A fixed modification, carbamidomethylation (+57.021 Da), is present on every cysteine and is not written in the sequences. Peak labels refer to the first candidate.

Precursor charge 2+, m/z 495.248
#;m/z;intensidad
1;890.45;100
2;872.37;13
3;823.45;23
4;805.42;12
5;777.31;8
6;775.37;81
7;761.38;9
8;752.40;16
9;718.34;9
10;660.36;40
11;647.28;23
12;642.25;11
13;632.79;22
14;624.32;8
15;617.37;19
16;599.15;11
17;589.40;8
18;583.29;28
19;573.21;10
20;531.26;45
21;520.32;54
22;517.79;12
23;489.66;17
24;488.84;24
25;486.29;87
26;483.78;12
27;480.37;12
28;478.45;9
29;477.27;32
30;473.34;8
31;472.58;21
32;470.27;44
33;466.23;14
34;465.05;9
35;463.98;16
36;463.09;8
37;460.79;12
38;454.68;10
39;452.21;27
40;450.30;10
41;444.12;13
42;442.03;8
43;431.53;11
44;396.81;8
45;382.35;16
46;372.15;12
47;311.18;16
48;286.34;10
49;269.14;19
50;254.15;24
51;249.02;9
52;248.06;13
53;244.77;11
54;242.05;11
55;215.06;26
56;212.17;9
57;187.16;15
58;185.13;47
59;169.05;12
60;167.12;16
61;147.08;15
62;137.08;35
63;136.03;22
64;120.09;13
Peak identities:
ion	m/z
y1 +R[+10.0083]	185.13
y4 +FTS	520.32
y7 +STD	823.45
b2 +R[+10.0083]S	254.15
b4 +TD	470.27
b5 +F	617.37
b6 +T	718.34
b7 +S	805.42
y1-H2O	167.12
b4-H2O	452.21
precursor-H2O^2	486.29
imm F	120.09
Call: R[+10.0083]STDFTSR[+10.0083]
Match confidence: 0.99
Alternative assignments: none close
PTMs: a heavy SILAC label on R1 and a heavy SILAC label on R8
Chemical formula: C27[13C]12H64N6[15N]8O15
Backbone bonds with an ion: 6 of 7
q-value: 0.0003
From protein: ATP-dependent RNA helicase DHX15 (DHX15, O43143)
Location: 676-683
Precursor neutral mass: 988.481 Da

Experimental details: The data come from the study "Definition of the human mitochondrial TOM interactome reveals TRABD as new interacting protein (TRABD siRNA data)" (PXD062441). Species: Homo sapiens. The sample: strain: HEK293 Flp-In T-REx; material: whole cell lysate; medium: SILAC DMEM high glucose with 10% dialyzed FBS; time: 72 h after siRNA transfection; silac mix: TRABD siRNA versus non-targeting siRNA. Enzyme used for proteolysis: trypsin. Instrument = Orbitrap Ascend; fragmentation = HCD. Fragments were measured at unit resolution, so match them within 0.5 m/z.